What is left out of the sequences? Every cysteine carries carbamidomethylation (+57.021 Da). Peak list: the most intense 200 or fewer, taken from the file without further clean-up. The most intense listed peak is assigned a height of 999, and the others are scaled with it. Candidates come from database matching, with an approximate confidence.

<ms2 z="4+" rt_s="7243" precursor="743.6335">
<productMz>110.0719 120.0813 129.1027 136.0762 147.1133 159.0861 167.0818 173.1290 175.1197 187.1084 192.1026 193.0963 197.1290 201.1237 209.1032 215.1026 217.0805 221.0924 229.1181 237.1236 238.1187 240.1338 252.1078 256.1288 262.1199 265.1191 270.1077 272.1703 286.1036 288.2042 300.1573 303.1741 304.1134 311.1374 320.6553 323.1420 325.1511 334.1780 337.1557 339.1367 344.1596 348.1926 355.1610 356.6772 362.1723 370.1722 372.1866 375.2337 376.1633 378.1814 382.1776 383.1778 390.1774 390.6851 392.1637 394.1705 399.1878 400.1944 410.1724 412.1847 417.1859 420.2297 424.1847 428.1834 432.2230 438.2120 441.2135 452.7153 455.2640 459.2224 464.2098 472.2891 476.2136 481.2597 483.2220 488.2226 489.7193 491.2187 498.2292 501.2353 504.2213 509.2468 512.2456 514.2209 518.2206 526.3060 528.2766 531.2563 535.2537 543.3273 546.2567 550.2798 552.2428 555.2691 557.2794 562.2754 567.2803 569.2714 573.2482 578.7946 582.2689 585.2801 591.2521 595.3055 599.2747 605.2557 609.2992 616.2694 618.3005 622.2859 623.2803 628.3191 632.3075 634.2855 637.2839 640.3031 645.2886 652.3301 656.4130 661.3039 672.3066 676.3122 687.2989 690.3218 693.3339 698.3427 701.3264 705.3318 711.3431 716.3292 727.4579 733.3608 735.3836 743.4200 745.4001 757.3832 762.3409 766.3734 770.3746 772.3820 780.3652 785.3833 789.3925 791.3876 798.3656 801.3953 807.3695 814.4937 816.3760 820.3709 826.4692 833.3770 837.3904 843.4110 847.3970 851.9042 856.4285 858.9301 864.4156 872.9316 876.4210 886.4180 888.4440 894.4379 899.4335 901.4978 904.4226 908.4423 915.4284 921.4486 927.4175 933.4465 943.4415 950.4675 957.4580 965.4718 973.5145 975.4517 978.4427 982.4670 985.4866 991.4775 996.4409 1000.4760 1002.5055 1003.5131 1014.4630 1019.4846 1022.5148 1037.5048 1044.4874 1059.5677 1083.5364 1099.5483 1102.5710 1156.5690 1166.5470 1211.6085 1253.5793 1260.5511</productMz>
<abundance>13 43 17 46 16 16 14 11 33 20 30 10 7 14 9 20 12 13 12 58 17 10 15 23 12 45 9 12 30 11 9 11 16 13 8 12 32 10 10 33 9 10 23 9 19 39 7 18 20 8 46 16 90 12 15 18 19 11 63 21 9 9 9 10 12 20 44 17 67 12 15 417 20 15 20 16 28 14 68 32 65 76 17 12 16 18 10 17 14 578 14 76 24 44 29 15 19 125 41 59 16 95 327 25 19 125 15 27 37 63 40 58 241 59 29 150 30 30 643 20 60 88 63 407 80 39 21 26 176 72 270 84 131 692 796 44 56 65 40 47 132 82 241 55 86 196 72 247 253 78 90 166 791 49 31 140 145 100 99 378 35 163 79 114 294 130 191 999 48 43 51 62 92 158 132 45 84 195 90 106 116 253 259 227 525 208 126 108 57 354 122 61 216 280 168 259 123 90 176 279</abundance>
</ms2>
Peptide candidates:
1) DVFNEKPSKEEQEALAPSASSAIAPSLR, near certain, 99%
Mods: none; Mass error: +3.8 ppm; Matched intensity: 31%; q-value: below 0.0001; From protein: peptidylprolyl isomerase (BN1205_011690, B9QIG7); Order not shown by the fragments: D1-V2, P7-S8, K9-Q12, E13-A14
Peak identities:
175.1197 y1
288.2042 y2
375.2337 y3
472.2891 y4
543.3273 y5
272.1703 y5²⁺
656.4130 y6
727.4579 y7
814.4937 y8
901.4978 y9
1059.5677 y11
215.1026 b2
362.1723 b3
476.2136 b4
605.2557 b5
733.3608 b6
459.2224 b8²⁺
716.3292 b12²⁺
816.3760 b14²⁺
872.9316 b15²⁺
908.4423 b16²⁺
1000.4760 b18²⁺
455.2640 y4-NH3
526.3060 y5-NH3
344.1596 b3-H2O
899.4335 b8-H2O
1156.5690 b10-H2O
578.7946 b10-H2O²⁺
807.3695 b14-H2O²⁺
864.4156 b15-NH3²⁺
991.4775 b18-H2O²⁺
187.1084 a2
334.1780 a3
238.1187 internal APS-H2O
256.1288 internal APS
372.1866 internal NEK
120.0813 imm(F)
Likely interfering peptide: YTPSGQAGAAASESLFVSNHAY, 3+, precursor 743.35. Ions: b2 265.1191, y3 390.1774, y4 504.2213, y5 591.2521, b6 634.2855, y6 690.3218, b8 762.3409, b9 833.3770, y7 837.3904, b10 904.4226, b11 975.4517, y9 1037.5048, y10 1166.5470, y11 1253.5793

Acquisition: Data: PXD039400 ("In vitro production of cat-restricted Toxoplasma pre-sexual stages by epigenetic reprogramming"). The study's record names Homo sapiens and Toxoplasma gondii RH. Recorded for this sample: strain: RH AP2XII-1 mAID / AP2XI-2 mAID; material: infected human foreskin fibroblast cells; genotype: AP2XII-1 and AP2XI-2 conditional double knockdown (auxin-inducible degron); treatment: indole-3-acetic acid (AP2 depletion); time: 48 h; medium: DMEM with 10% fetal bovine serum. The sample was digested using trypsin. The spectra were recorded on Q Exactive HF.